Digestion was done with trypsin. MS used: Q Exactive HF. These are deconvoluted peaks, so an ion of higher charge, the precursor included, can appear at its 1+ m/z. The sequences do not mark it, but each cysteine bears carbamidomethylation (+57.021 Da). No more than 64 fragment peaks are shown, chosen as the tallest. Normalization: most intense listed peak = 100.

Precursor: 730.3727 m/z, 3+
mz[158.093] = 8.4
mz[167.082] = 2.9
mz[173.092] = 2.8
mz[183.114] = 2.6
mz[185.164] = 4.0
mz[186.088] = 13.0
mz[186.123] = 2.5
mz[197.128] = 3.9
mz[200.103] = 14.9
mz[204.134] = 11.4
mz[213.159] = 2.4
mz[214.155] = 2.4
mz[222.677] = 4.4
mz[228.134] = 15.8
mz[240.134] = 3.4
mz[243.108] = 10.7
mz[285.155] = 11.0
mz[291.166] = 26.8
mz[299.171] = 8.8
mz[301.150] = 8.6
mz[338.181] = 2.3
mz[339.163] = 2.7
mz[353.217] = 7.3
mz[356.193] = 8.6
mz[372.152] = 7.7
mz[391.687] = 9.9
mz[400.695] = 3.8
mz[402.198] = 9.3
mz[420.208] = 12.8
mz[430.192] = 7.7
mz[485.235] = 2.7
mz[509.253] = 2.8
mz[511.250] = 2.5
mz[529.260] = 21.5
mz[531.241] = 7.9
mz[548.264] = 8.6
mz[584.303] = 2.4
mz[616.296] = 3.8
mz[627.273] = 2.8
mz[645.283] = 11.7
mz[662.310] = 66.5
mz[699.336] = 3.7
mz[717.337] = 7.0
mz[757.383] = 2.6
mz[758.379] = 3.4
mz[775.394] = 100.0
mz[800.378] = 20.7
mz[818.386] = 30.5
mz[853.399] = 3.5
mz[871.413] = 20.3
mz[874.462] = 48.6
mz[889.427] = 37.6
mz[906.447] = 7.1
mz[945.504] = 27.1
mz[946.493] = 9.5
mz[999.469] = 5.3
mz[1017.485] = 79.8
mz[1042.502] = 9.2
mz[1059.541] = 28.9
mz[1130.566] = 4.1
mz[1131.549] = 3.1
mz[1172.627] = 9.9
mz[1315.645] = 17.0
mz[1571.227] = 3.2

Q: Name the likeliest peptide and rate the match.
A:
1. KGDEVSTTAQINAVINQESGK (confident, 99%)

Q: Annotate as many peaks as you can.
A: {"y7": 775.394, "b10": 1017.485, "y6": 662.310, "y8": 874.462, "b9": 889.427, "b8": 818.386, "y10": 1059.541, "y9": 945.504, "y3": 291.166, "b5": 529.260, "b8-H2O": 800.378, "b9-H2O": 871.413, "b13": 1315.645, "int(IN)": 228.134, "int(AQ)": 200.103, "int(NA)": 186.088, "y4": 420.208, "y6-NH3": 645.283, "y2": 204.134, "int(NAV)": 285.155, "int(NQ)": 243.108, "y11": 1172.627, "y4-H2O": 402.198, "int(INA)": 299.171, "b3": 301.150, "y5": 548.264, "int(QIN)": 356.193, "int(NA-CO)": 158.093, "y5-NH3": 531.241, "int(NQE)": 372.152, "b4": 430.192, "b7": 717.337, "b10-H2O": 999.469, "b11": 1130.566, "int(VI-CO)": 185.164, "b8-H2O^2+": 400.695, "b6": 616.296, "b7-H2O": 699.336, "int(TA)": 173.092, "int(INQE)": 485.235, "y7-H2O": 757.383, "b5-H2O": 511.250, "b2": 186.123, "int(VI)": 213.159}

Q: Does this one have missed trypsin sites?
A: 1, after K1.